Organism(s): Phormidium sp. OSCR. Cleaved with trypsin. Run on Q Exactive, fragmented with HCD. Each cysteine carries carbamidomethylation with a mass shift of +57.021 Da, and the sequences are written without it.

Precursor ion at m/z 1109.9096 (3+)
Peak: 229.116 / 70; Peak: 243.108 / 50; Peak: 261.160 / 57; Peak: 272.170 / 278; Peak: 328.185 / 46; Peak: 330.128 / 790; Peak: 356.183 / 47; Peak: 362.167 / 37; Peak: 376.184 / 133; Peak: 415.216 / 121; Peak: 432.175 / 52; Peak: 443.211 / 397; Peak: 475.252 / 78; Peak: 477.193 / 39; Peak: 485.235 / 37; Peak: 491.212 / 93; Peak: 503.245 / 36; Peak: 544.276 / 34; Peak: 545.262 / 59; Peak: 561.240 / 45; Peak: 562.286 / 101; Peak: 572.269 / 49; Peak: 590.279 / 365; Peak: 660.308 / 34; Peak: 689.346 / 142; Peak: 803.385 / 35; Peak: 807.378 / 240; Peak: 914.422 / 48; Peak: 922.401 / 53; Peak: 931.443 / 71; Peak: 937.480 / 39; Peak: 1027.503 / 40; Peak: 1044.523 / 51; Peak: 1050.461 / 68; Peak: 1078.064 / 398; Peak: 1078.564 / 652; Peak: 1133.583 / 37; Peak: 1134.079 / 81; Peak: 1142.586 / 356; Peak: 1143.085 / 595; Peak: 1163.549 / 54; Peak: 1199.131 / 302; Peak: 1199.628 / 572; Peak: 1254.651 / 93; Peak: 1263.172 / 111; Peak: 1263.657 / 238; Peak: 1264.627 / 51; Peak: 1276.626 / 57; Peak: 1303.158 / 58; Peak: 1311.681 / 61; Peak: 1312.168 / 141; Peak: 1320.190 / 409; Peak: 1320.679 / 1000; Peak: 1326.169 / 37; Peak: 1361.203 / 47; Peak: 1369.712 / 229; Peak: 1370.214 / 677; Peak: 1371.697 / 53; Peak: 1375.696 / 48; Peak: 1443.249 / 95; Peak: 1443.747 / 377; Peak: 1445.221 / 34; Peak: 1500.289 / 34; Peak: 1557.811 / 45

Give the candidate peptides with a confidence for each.
DVDLFVNQIEPALNVIRDLLQDFVCEPR [confident]

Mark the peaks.
- y2, 272.170
- y4, 561.240
- y5, 660.308
- y6, 807.378
- y7, 922.401
- y8, 1050.461
- y9, 1163.549
- y10, 1276.626
- y15++, 937.480
- y18++, 1078.064
- y19++, 1142.586
- y20++, 1199.131
- y21++, 1263.172
- y22++, 1320.190
- y23++, 1369.712
- y24++, 1443.249
- b3, 330.128
- b4, 443.211
- b5, 590.279
- b6, 689.346
- b7, 803.385
- b8, 931.443
- b9, 1044.523
- y19-H2O++, 1133.583
- y19-NH3++, 1134.079
- y21-NH3++, 1254.651
- y22-NH3++, 1311.681
- y23-NH3++, 1361.203
- b5-H2O, 572.269
- b8-NH3, 914.422
- b9-NH3, 1027.503
- b23-NH3++, 1326.169
- a4, 415.216
- a5, 562.286
- internal DL, 229.116
- internal NQ, 243.108
- internal LF, 261.160
- internal VDL, 328.185
- internal DFV, 362.167
- internal DLF, 376.184
- internal VDLF, 475.252
- internal NQIE, 485.235
- y18++ isotope, 1078.564
- y19++ isotope, 1143.085
- y20++ isotope, 1199.628
- y23++ isotope, 1370.214

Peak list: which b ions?
b3, b4, b5, b6, b7, b8 and b9.

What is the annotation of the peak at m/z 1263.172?
For m/z 1263.172, the assignment is y21++: the last 21 residues (QIEPALNVIRDLLQDFVCEPR), charge 2+.